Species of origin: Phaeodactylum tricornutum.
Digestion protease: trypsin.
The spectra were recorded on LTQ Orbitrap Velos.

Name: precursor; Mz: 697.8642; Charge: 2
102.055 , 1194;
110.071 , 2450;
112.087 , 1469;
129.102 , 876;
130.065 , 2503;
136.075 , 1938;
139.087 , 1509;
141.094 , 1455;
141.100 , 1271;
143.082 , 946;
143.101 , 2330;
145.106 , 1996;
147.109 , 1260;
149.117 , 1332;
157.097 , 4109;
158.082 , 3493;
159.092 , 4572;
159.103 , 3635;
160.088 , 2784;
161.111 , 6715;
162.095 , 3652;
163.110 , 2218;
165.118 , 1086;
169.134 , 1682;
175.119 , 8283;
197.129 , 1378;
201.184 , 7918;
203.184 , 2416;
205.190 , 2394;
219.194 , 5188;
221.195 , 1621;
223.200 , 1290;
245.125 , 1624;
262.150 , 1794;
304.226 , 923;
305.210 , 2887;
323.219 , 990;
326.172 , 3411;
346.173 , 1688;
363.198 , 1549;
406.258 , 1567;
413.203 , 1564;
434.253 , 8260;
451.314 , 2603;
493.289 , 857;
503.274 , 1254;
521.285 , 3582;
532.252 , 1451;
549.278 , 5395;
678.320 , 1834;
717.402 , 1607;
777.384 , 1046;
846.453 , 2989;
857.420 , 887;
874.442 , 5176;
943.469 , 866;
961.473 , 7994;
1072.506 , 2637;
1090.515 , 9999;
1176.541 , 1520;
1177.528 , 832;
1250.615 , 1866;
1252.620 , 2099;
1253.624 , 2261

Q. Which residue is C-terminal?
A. Arginine, R.

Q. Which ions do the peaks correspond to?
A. 102.055 -> imm(E), 112.087 -> imm(R-NH3), 159.092 -> imm(W), 175.119 -> y(1), 245.125 -> y(2)-NH3, 262.150 -> y(2), 305.210 -> whole tag, 326.172 -> internal-PVE, 346.173 -> y(3)-NH3, 363.198 -> y(3), 406.258 -> a(1), 413.203 -> internal-SPVE, 434.253 -> b(1), 493.289 -> a(2), 503.274 -> b(2)-H2O, 521.285 -> b(2), 532.252 -> y(4)-NH3, 549.278 -> y(4), 678.320 -> y(5), 717.402 -> b(4), 777.384 -> y(6), 846.453 -> b(5), 857.420 -> y(7)-NH3, 874.442 -> y(7), 943.469 -> y(8)-H2O, 961.473 -> y(8)

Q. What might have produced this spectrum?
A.
- (itraq8)-ESPVEWTSR (99%)

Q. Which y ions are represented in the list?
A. y1, y2, y3, y4, y5, y6, y7 and y8.